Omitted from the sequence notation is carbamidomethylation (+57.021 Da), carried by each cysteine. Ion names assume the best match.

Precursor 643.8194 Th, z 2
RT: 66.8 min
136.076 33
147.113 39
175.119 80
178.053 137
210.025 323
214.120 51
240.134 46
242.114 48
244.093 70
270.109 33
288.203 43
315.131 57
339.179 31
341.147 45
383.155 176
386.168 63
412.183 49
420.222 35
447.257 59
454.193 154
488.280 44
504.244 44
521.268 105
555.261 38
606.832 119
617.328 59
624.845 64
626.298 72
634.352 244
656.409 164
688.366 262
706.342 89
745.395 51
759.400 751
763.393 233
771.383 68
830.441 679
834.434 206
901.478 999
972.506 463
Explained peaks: {"175.119": "y1+", "214.120": "int AAA", "244.093": "b3+", "288.203": "y2+", "315.131": "b4+", "386.168": "b5+", "488.280": "y4+", "617.328": "y5+", "688.366": "y6+", "759.400": "y7+", "830.441": "y8+", "901.478": "y9+", "972.506": "y10+"}
Putative peptide: GADAAAAAAEAELR
Reliability: confident
Not ruled out: -
Modifications: none
Molecular formula: C52H87N17O21
Calculated mass: 1285.6262 Da
Mass error: -1.5 ppm
Bond coverage: 10 of 13
From protein: Uncharacterized protein (CHLRE_10g448350v5, A0A2K3DB00)
Order not shown by the fragments: G1-D3, A11-E12

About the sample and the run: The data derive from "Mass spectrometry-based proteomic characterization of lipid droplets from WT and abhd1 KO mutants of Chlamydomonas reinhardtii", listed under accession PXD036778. Organism of origin: Chlamydomonas reinhardtii. The sample: material: isolated lipid droplets; treatment: nitrogen starvation; genotype: abhd1-1 knockout. Digestion: trypsin. The instrument in this experiment was Q Exactive HF.